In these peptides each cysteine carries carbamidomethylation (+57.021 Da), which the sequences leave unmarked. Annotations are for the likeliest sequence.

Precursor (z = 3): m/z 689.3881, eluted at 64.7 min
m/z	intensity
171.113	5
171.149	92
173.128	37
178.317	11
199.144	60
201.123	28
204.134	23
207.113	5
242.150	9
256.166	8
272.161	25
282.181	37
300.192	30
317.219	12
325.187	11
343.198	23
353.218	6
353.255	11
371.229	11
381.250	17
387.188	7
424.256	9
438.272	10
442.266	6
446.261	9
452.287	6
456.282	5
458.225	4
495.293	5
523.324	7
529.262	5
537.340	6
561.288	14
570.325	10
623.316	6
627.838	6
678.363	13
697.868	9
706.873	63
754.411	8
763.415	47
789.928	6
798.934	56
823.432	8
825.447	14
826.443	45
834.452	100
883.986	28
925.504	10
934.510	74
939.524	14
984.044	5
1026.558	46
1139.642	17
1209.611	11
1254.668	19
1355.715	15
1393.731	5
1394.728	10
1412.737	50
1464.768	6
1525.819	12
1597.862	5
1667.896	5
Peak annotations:
y16 2+: 834.45
a2: 171.15
y18 2+: 934.51
y13 2+: 706.87
b2: 199.14
y15 2+: 798.93
y13: 1412.74
y14 2+: 763.42
y9: 1026.56
y7: 826.44
b3-H2O: 282.18
internal VT-CO: 173.13
b3: 300.19
internal VT: 201.12
y17 2+: 883.99
internal TVA: 272.16
internal TVAA: 343.20
y2: 204.13
y11: 1254.67
b4-H2O: 381.25
y10: 1139.64
y12: 1355.72
y16-H2O 2+: 825.45
y5: 561.29
y8: 939.52
y12 2+: 678.36
y14: 1525.82
y3: 317.22
internal VTVA: 371.23
y18-H2O 2+: 925.50
y13-H2O: 1394.73
y10 2+: 570.33
y13-H2O 2+: 697.87
internal VAA: 242.15
y4: 446.26
internal AAL: 256.17
y14-H2O 2+: 754.41
b6-H2O: 523.32
internal LGTN[Deamidated]: 387.19
y11 2+: 627.84
y15-H2O 2+: 789.93
b5-H2O: 452.29
internal VA: 171.11
y16: 1667.90
y19 2+: 984.04
Assignment: VVTVAALGTN[Deamidated]ISIHKDEIGK - 99%
Modified residues: deamidation on N10
Calculated monoisotopic mass: 2065.1419 Da
Error: +0.3 ppm
Source protein: IgGFc-binding protein (FCGBP, Q9Y6R7)
Precursor neutral mass: 2065.142 Da

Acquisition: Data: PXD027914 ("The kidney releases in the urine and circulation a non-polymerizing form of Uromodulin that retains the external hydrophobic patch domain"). Sample species: Homo sapiens. The enzyme used for digestion was trypsin. Ion dissociation was performed by HCD.